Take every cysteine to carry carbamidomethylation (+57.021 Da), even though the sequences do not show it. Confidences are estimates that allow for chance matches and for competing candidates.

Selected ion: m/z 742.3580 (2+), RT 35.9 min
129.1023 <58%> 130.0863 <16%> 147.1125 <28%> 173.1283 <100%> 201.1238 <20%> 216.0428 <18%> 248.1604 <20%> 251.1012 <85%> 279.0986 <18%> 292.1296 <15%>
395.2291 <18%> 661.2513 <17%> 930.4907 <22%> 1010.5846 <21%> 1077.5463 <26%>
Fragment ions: y1+ +K (147.11) | y9+ (930.49) | y10+ +F (1077.55) | b2+ +DY (279.10) | y1-H2O+ (129.10) | y1-NH3+ (130.09) | a2+ (251.10) | SI-CO internal (173.13) | SI internal (201.12) | YQ internal (292.13)
Sequence: DYQFGGPSIKDEK
Estimated probability: 90%
Other possibilities: none
Mods: none
Molecular formula: C66H98N16O23
Theoretical neutral mass: 1482.6991 Da
Bonds covered: 4 of 12
Neutral mass: 1482.701 Da

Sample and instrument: organism=Klebsiella pneumoniae. Experimental condition: extract: phosphopeptide enrichment. The sample was digested using trypsin. Data were collected on TripleTOF 5600.